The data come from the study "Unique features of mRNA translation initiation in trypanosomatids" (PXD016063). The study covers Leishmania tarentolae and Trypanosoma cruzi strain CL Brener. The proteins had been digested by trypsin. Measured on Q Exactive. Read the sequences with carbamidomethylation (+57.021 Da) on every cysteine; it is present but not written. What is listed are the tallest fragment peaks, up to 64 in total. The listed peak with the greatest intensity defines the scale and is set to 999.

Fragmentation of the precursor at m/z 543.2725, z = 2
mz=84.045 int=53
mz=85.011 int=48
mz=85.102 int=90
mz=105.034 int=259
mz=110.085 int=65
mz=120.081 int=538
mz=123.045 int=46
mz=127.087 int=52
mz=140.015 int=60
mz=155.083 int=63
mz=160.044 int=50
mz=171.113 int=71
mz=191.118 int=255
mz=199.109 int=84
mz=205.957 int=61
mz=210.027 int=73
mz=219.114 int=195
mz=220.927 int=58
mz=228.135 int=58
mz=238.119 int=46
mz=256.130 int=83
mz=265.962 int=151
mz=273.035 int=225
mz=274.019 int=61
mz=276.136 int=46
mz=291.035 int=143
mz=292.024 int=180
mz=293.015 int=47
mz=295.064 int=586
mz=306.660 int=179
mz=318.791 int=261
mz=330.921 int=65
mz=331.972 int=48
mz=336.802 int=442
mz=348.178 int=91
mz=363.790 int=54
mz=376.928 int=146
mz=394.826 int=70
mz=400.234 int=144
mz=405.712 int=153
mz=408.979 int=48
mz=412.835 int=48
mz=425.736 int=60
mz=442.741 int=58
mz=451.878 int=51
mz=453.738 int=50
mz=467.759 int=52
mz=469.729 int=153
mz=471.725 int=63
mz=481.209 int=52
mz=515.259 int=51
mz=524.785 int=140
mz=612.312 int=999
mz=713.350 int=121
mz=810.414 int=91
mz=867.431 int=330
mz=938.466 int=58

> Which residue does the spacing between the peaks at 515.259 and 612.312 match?
The two peaks differ by 97.053; this matches proline (P), residue mass 97.053.

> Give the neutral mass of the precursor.
The m/z less the proton mass (1.00728), all multiplied by 2, is 1084.530 Da.

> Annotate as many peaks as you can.
400.23: y3 +QPR | 515.26: y4 +D | 612.31: y5 +P | 306.66: y5²⁺ | 713.35: y6 +T | 810.41: y7 +P | 405.71: y7²⁺ | 867.43: y8 +G | 938.47: y9 +A | 219.11: b2 +FA | 276.14: b3 +G | 348.18: y6-H2O²⁺ | 191.12: a2 | 127.09: internal GP-CO | 155.08: internal GP | 171.11: internal PT-CO | 199.11: internal PT | 238.12: internal GPT-H2O | 256.13: internal GPT | 84.05: imm. Q-NH3 | 120.08: imm. F

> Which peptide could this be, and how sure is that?
FAGPTPDQPR
Certainty: 0.99

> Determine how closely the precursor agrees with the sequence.
The calculated value is m/z 543.2724, and the resulting error is +0.3 ppm.

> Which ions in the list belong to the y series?
y3, y4, y5, y6, y7, y8 and y9.

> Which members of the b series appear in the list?
b2 and b3.

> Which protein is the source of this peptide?
30S ribosomal protein S17, putative (Tc00.1047053508461.420, Q4E4R7, Trypanosoma cruzi), residues 224 to 233 (other genes whose proteins hold it: 1).